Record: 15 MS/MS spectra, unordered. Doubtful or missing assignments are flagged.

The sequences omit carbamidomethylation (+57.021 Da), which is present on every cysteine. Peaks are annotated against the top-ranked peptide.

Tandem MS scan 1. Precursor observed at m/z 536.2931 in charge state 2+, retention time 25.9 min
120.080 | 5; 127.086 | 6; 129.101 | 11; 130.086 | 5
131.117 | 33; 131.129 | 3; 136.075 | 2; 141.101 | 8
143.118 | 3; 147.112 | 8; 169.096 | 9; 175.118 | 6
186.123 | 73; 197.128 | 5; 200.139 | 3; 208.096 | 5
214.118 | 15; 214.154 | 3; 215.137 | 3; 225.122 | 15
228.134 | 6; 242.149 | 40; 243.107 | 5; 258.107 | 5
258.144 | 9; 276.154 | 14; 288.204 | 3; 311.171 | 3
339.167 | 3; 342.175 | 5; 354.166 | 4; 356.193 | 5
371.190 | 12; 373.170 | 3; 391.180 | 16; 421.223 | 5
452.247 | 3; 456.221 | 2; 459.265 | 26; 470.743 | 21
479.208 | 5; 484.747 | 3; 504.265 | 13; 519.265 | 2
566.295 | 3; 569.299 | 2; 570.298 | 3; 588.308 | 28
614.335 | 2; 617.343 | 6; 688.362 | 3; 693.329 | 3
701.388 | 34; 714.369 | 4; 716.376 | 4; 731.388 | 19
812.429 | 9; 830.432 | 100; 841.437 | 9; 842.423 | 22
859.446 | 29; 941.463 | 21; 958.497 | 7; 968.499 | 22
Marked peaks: y1+ 175.118, int(NL-CO) 200.139, a2+ 214.154, b2-NH3+ 225.122, int(NL) 228.134, b2+ 242.149, int(QE) 258.107, y2+ 288.204, b3-NH3+ 354.166, b3+ 371.190, y4+ 459.265, y8-H2O++ 470.743, y5-H2O+ 570.298, y5+ 588.308, y6+ 701.388, y7-H2O+ 812.429, y7+ 830.432, y8-NH3+ 941.463, y8+ 958.497
Candidate peptides: {"LQELEGNLR": "99%"}
Monoisotopic mass: 1070.5720 Da
Bond coverage: 7 of 8
Taxon: Caenorhabditis elegans
Order taken from the database: G6-N7

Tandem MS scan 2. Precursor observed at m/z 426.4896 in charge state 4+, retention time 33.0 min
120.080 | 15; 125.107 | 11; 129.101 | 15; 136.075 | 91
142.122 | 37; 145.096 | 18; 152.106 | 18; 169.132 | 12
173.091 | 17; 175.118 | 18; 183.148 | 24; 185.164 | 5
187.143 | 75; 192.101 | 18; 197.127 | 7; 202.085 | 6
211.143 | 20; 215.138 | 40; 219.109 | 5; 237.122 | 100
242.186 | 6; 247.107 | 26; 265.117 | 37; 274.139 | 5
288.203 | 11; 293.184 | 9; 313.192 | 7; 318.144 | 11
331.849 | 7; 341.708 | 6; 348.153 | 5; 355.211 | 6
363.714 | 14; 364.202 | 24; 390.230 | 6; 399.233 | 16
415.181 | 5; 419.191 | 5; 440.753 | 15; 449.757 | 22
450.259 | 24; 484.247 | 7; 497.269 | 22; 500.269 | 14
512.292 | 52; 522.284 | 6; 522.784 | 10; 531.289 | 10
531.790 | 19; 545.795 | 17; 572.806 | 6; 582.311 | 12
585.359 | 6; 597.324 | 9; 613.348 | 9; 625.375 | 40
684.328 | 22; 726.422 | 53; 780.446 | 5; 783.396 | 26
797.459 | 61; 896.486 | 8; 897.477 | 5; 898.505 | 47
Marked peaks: y1-H2O+ 129.101, b2+ 242.186, y9+++ 331.849, y10+++ 364.202, y4+ 484.247, y9++ 497.269, b4+ 500.269, y10++ 545.795, a5+ 585.359, b5+ 613.348, y6+ 684.328, y7+ 783.396, y8+ 896.486
Candidate peptides: {"LKEEIPPLVAEAHEK": "90%"}
Monoisotopic mass: 1701.9301 Da
Bond coverage: 8 of 14
Taxon: Caenorhabditis elegans
Order taken from the database: L1-K2, A10-E11, A12-K15

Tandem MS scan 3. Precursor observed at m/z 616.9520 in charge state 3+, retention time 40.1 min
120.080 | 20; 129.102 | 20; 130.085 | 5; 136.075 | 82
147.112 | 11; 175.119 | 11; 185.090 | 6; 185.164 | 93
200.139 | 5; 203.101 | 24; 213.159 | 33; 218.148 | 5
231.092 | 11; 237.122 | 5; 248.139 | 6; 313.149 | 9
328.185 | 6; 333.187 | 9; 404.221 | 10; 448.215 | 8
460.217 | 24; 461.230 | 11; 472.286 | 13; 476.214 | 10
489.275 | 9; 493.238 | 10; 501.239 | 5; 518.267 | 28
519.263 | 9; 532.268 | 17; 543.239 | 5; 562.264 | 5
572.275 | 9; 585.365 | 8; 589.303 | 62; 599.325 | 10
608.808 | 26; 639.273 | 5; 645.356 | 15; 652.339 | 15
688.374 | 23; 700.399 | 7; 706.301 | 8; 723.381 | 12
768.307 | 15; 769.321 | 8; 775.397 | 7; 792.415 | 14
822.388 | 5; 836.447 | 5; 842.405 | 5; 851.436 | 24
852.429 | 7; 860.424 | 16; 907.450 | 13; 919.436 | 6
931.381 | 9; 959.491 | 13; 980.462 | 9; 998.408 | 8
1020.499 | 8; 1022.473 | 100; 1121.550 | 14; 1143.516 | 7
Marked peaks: immonium Y 136.075, y1+ 175.119, a2+ 203.101, int(PSGA) 313.149, y3+ 333.187, y4+ 404.221, int(YVAN) 448.215, int(PSGAY) 476.214, y5-NH3+ 501.239, y5+ 518.267, b6+ 543.239, y10++ 572.275, y6+ 589.303, int(PSGAYY) 639.273, y7+ 688.374, b7+ 706.301, y8+ 851.436, b9+ 998.408
Candidate peptides: {"TEPSGAYYEYVANATGR": "99%"}
Monoisotopic mass: 1847.8326 Da
Bond coverage: 9 of 16
Taxon: Caenorhabditis elegans
Order taken from the database: T1-A6, Y8-E9, T15-G16

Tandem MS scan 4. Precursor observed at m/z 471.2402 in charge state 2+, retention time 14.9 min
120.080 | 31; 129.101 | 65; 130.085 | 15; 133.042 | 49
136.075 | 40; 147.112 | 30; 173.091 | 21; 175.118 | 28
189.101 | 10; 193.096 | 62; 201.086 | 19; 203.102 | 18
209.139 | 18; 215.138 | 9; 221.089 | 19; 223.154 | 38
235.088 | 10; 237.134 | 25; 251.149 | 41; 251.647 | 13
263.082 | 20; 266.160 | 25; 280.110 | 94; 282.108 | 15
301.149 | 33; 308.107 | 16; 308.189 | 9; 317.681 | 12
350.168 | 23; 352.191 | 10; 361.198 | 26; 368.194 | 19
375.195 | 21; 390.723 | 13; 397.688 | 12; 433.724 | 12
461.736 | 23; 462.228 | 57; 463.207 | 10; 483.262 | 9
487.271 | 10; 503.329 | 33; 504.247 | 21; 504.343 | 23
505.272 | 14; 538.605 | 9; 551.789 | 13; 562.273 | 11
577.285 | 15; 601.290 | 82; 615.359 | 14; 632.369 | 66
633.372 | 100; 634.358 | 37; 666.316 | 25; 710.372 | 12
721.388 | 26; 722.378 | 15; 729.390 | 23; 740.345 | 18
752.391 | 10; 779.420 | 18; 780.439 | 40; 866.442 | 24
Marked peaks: immonium F 120.080, y1-H2O+ 129.101, y1-NH3+ 130.085, immonium Y 136.075, y1+ 147.112, a2+ 193.096, b2+ 221.089, y5++ 317.681, y6-H2O++ 352.191, y6++ 361.198, y7-H2O++ 433.724, prec-H2O++ 462.228, y5+ 634.358, y6+ 721.388, y7-H2O+ 866.442
Candidate peptides: {"GYSPDKFK": "80%"}

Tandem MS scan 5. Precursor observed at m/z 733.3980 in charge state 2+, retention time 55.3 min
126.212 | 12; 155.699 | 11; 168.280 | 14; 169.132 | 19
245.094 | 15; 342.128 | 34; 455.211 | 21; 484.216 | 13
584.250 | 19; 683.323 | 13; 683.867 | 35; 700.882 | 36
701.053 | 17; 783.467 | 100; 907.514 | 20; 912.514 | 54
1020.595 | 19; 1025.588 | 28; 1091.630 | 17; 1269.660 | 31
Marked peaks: a2+ 169.132, int(PDE) 342.128, int(PDEI) 455.211, int(PDEIE) 584.250, b6+ 683.323, y12++ 683.867, y7+ 783.467, y8+ 912.514, y9+ 1025.588, y11+ 1269.660
Candidate peptides: {"VPDEIEPLADVLR": "90%"}
Monoisotopic mass: 1464.7824 Da
Bond coverage: 5 of 12
Taxon: Caenorhabditis elegans
Order taken from the database: D3-E4, P7-R13

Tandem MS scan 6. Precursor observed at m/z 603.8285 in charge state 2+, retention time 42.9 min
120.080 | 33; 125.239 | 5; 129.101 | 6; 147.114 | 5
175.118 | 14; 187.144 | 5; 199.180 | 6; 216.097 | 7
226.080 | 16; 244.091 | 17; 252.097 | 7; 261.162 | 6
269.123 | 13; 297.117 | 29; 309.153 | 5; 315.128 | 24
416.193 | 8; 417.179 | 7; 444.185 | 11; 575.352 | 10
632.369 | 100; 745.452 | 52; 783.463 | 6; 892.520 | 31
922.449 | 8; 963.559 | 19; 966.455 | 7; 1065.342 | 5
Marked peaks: immonium F 120.080, y1+ 175.118, a2+ 216.097, b2-H2O+ 226.080, b2+ 244.091, b3-H2O+ 297.117, b3+ 315.128, b4-H2O+ 444.185, y5+ 575.352, y6+ 632.369, y7+ 745.452, y8+ 892.520, y9+ 963.559
Candidate peptides: {"ENAFLGSTLVR": "99%"}
Monoisotopic mass: 1205.6404 Da
Bond coverage: 6 of 10
Taxon: Caenorhabditis elegans
Order taken from the database: E1-N2, S7-V10

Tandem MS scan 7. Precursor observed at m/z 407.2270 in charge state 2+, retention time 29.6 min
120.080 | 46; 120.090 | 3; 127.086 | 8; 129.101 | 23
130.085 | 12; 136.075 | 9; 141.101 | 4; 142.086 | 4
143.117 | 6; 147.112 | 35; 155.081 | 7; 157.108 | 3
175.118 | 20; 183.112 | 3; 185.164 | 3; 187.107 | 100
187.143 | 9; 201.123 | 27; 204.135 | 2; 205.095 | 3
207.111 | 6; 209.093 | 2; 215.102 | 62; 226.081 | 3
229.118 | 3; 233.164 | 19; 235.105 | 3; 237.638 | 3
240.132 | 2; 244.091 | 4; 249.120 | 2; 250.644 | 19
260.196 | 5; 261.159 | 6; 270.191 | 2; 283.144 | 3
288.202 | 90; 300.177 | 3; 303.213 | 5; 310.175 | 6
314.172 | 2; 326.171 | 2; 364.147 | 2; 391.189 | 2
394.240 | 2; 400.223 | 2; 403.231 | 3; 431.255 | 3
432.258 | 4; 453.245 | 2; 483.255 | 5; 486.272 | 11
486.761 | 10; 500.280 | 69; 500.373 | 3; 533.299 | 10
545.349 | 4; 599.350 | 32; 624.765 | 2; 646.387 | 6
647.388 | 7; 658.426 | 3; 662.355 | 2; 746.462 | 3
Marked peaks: y1-H2O+ 157.108, y1+ 175.118, a2+ 187.107, int(DI-CO) 201.123, b2+ 215.102, int(DI) 229.118, y4++ 250.644, y2-H2O+ 270.191, y2+ 288.202, y5++ 300.177, b3+ 314.172, int(PDI) 326.171, y3+ 403.231, y4-NH3+ 483.255, y4+ 500.280, y5+ 599.350
Candidate peptides: {"DVVPDIR": "95%"}
Monoisotopic mass: 812.4392 Da
Bond coverage: 5 of 6
Taxon: Caenorhabditis elegans
Order taken from the database: D1-V2

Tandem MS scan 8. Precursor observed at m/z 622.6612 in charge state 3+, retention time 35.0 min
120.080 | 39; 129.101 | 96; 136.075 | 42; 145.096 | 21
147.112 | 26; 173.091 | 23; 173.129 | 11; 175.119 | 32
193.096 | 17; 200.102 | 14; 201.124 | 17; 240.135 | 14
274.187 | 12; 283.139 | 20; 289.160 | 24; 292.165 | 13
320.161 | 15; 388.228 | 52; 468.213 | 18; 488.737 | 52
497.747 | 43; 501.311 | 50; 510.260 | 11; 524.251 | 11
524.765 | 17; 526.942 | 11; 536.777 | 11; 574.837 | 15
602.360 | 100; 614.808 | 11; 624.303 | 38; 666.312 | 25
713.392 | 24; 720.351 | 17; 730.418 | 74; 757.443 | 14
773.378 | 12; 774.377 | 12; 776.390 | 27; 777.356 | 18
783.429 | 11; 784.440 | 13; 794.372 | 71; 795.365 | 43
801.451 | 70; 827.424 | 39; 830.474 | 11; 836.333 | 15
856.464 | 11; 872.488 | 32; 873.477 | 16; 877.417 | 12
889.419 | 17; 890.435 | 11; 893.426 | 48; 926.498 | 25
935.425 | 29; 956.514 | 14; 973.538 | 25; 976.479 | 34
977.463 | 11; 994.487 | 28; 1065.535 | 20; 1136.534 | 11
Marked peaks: immonium Y 136.075, int(TA-CO) 145.096, int(TA) 173.091, int(VT-CO) 173.129, y1+ 175.119, int(AQ) 200.102, int(VT) 201.124, y2+ 289.160, y3+ 388.228, b10-H2O++ 488.737, b10++ 497.747, y4+ 501.311, b11-H2O++ 524.251, y5+ 602.360, b13-NH3++ 624.303, b6+ 666.312, y6-NH3+ 713.392, y6+ 730.418, b8-NH3+ 777.356, y7-NH3+ 784.440, b8+ 794.372, y7+ 801.451, y8+ 872.488, b9+ 893.426, y9-NH3+ 956.514, y9+ 973.538, b10-H2O+ 976.479, b10-NH3+ 977.463, b10+ 994.487, b11+ 1065.535
Candidate peptides: {"KASYTDAGVTAAQTLVNR": "99%"}
Monoisotopic mass: 1864.9643 Da
Bond coverage: 11 of 17
Taxon: Caenorhabditis elegans
Order taken from the database: K1-D6, A7-G8

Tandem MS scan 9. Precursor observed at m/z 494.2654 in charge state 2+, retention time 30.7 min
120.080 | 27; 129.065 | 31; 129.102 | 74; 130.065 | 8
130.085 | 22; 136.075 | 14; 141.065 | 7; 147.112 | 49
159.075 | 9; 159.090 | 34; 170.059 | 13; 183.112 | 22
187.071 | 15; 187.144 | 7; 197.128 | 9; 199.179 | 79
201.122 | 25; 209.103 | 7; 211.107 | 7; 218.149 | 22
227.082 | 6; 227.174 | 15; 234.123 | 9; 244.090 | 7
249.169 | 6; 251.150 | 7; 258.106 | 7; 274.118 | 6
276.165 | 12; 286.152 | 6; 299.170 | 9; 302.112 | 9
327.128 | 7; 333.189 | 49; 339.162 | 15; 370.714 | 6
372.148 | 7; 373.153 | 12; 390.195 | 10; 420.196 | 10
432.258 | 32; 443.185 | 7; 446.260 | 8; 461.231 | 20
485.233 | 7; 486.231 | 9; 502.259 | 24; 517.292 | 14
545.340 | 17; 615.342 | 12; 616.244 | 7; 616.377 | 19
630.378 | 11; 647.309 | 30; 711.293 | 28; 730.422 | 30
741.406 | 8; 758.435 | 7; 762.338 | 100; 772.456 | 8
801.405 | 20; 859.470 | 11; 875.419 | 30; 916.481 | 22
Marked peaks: b2+ 129.065, y1-H2O+ 129.102, y1-NH3+ 130.085, y1+ 147.112, immonium W 159.090, b3+ 258.106, int(NAI) 299.170, y2+ 333.189, b4+ 372.148, y3+ 432.258, b5+ 443.185, y4+ 545.340, y5+ 616.377, y6+ 730.422, y8+ 916.481
Candidate peptides: {"AGENAIVWK": "99%"}
Monoisotopic mass: 986.5185 Da
Bond coverage: 8 of 8
Taxon: Caenorhabditis elegans
Order taken from the database: none

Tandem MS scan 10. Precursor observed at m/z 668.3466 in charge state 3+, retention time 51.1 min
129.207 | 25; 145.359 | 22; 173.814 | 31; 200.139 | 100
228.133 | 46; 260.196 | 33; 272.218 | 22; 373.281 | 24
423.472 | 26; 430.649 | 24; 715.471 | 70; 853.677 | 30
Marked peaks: a2+ 200.139, b2+ 228.133, y2+ 260.196, y3+ 373.281, y6+ 715.471
Candidate peptides: {"NLSDSATNEENLTQLIIK": "60%"}

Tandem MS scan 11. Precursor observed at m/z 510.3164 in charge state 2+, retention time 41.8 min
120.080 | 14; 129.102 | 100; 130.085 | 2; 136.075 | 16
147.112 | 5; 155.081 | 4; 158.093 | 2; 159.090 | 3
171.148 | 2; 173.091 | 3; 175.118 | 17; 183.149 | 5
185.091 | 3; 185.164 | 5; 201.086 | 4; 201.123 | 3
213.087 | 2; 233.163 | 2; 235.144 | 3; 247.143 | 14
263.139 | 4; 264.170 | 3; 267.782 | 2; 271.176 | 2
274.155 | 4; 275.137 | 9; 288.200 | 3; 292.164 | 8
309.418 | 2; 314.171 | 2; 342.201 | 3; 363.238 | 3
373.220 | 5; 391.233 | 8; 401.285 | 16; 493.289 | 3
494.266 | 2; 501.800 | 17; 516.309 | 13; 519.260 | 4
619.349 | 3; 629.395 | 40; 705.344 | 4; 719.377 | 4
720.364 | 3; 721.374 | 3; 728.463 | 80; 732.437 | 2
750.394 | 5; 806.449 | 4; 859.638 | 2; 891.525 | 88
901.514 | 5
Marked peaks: immonium Y 136.075, y1-NH3+ 158.093, y1+ 175.118, int(YV-CO) 235.144, int(YV) 263.139, a2+ 264.170, y2-NH3+ 271.176, b2-H2O+ 274.155, b2-NH3+ 275.137, y2+ 288.200, b2+ 292.164, int(LDL) 342.201, a3+ 363.238, b3-H2O+ 373.220, b3+ 391.233, y3+ 401.285, prec-NH3++ 501.800, y4+ 516.309, y5+ 629.395, y6+ 728.463, y7+ 891.525
Candidate peptides: {"KYVLDLLR": "99%"}
Monoisotopic mass: 1018.6175 Da
Bond coverage: 7 of 7
Taxon: Caenorhabditis elegans
Order taken from the database: none

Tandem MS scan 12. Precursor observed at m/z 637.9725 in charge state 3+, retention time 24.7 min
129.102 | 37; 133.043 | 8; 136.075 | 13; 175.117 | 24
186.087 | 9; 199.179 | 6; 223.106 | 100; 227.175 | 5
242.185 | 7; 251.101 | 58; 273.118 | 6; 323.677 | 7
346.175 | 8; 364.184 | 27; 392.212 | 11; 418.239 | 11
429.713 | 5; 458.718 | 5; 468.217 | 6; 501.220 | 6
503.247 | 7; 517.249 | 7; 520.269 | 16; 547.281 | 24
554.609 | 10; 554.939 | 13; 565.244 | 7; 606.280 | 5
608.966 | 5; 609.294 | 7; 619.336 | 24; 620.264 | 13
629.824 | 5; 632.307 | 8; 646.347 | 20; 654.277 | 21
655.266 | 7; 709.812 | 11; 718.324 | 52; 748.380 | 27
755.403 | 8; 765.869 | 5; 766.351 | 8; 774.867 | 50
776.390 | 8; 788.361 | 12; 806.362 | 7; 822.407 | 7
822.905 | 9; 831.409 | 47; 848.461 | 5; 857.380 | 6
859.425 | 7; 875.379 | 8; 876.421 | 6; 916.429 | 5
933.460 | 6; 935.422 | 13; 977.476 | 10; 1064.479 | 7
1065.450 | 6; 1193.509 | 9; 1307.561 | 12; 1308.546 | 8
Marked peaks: immonium C(cam) 133.043, immonium Y 136.075, y1+ 175.117, int(LL-CO) 199.179, a2+ 223.106, int(LL) 227.175, int(LK) 242.185, b2+ 251.101, y2-NH3+ 273.118, y5++ 323.677, b3-H2O+ 346.175, b3+ 364.184, y3+ 418.239, y7++ 468.217, y4+ 547.281, y13+++ 554.609, y13+++ 13C 554.939, y14+++ 608.966, prec-NH3+++ 632.307, y5+ 646.347, y10++ 654.277, y11-NH3++ 709.812, y11++ 718.324, y12-H2O++ 765.869, y12-NH3++ 766.351, y12++ 774.867, y13-H2O++ 822.407, y13-NH3++ 822.905, y13++ 831.409, b7+ 848.461, y7+ 935.422, b8+ 977.476, y8+ 1064.479, y9+ 1193.509, y10+ 1307.561
Candidate peptides: {"SYLLKNEECEVEKDR": "99%"}
Monoisotopic mass: 1910.9044 Da
Bond coverage: 12 of 14
Taxon: Caenorhabditis elegans
Order taken from the database: C9-E10, K13-D14

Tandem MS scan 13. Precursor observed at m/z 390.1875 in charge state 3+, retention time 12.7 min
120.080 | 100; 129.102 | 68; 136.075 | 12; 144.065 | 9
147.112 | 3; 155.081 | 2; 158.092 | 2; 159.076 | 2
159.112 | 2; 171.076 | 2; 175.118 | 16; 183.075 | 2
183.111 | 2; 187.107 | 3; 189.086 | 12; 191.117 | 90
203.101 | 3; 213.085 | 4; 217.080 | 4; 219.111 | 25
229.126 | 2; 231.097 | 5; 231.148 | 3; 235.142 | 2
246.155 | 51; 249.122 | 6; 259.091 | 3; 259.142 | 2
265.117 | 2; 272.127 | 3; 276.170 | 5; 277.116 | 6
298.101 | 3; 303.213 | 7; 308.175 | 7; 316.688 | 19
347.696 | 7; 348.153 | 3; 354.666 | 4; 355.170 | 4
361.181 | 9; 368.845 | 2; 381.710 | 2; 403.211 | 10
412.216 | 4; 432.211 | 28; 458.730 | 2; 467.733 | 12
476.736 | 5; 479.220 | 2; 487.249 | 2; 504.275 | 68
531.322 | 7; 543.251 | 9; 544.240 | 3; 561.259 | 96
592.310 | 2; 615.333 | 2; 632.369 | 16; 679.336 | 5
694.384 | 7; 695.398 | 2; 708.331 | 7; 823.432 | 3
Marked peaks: immonium Y 136.075, y1-NH3+ 158.092, y1+ 175.118, a2+ 189.086, b2+ 217.080, y2+ 303.213, y5++ 347.696, y6-H2O++ 403.211, y6++ 412.216, y7-H2O++ 467.733, y7++ 476.736, y4+ 531.322, y5+ 694.384, y6+ 823.432
Candidate peptides: {"DTEEYVEKR": "90%"}
Monoisotopic mass: 1167.5408 Da
Bond coverage: 6 of 8
Taxon: Caenorhabditis elegans
Order taken from the database: D1-T2, V6-E7

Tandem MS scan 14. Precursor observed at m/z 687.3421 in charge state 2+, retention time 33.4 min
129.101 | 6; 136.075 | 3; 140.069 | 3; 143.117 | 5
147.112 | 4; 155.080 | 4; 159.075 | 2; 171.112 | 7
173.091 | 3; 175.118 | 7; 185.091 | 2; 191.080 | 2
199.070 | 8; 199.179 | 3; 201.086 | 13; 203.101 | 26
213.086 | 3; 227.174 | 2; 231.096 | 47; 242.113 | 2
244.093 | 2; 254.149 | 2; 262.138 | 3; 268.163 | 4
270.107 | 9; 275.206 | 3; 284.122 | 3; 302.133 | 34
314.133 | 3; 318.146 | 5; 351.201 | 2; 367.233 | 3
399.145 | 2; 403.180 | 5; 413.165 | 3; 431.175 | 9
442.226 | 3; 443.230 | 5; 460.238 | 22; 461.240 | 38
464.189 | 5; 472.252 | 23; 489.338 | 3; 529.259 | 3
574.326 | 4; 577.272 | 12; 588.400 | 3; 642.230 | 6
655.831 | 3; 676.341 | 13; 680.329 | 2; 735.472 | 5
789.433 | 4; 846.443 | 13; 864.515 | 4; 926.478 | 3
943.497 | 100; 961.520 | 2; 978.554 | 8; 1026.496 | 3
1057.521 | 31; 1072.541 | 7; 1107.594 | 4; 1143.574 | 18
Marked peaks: int(GL-CO) 143.117, int(PG) 155.080, int(GL) 171.112, int(EA-CO) 173.091, y1+ 175.118, int(EA) 201.086, a2+ 203.101, b2-H2O+ 213.086, b2+ 231.096, int(PGL) 268.163, b3-H2O+ 284.122, b3+ 302.133, int(PGLV) 367.233, a4+ 403.180, b4-H2O+ 413.165, b4+ 431.175, y3+ 464.189, y8++ 472.252, y4+ 577.272, y5+ 676.341, y7+ 846.443, y8-NH3+ 926.478, y8+ 943.497, y9+ 1072.541, y10+ 1143.574
Candidate peptides: {"TEAEPGLVICER": "99%"}
Monoisotopic mass: 1372.6657 Da
Bond coverage: 8 of 11
Taxon: Caenorhabditis elegans
Order taken from the database: T1-E2, G6-L7, C10-E11

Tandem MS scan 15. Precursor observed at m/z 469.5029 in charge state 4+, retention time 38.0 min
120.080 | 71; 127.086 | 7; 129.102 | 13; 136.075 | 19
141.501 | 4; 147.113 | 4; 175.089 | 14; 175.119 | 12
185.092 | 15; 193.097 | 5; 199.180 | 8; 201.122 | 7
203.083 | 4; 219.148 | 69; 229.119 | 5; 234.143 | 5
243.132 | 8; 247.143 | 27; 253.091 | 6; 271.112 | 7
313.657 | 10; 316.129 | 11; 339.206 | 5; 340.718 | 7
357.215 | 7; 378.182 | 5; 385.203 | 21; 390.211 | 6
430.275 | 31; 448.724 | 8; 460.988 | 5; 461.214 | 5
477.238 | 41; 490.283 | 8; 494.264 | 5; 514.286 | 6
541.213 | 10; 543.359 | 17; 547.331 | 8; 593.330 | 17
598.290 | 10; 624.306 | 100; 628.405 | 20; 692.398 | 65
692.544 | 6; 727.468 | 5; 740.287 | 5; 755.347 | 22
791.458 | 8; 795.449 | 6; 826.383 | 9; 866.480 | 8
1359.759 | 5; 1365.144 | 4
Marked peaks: y1+ 175.119, b4++ 271.112, y6++ 340.718, y4+ 430.275, b7++ 448.724, y9++ 490.283, b4+ 541.213, y5+ 543.359, b10++ 598.290, y7+ 795.449, y8+ 866.480
Candidate peptides: {"CKDHIELLADHLGVVR": "90%"}
Monoisotopic mass: 1873.9833 Da
Bond coverage: 8 of 15
Taxon: Caenorhabditis elegans
Order taken from the database: C1-H4, I5-L7, G13-V15

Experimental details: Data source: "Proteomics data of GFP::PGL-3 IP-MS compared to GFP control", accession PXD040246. Source species: Caenorhabditis elegans. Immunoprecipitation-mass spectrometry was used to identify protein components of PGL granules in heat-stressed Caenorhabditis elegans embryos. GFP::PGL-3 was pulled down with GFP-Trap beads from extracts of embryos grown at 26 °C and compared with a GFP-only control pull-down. Sample details: material: embryos; treatment: heat stress (26 °C); extract: GFP-Trap immunoprecipitation. Digestion enzyme: trypsin. How were the spectra acquired? On Orbitrap Exploris 480, using HCD.